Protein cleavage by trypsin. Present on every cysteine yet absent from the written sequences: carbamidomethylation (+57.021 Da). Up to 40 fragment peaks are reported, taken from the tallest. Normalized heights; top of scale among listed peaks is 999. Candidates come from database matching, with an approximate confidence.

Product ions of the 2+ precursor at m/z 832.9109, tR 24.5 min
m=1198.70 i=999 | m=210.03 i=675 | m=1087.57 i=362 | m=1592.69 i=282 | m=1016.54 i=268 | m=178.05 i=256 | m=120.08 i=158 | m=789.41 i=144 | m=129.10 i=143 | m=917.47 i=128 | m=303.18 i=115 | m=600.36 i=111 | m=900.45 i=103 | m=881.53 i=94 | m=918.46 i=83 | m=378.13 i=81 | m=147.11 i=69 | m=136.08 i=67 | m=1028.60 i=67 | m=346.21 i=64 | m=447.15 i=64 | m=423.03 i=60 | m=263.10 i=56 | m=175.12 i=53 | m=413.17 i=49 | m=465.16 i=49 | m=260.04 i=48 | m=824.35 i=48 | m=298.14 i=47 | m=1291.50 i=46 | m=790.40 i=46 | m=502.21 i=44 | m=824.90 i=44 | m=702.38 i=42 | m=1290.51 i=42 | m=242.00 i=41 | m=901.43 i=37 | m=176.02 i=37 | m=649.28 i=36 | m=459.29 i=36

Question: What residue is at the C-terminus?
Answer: K, that is, lysine.

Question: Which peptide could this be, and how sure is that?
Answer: FDDSLAVQSNELAQK, 99%

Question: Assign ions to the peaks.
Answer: y1 (147.11), y3 (346.21), y4 (459.29), y6 (702.38), y7 (789.41), y8 (917.47), y9 (1016.54), y10 (1087.57), b2 (263.10), b3 (378.13), b4 (465.16), b6 (649.28), y1-H2O (129.10), y8-NH3 (900.45), b4-H2O (447.15), immonium F (120.08)

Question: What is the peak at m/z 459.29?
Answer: The signal at m/z 459.29 corresponds to y4, namely the last 4 residues (LAQK), charge 1+.

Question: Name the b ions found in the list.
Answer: b2, b3, b4 and b6.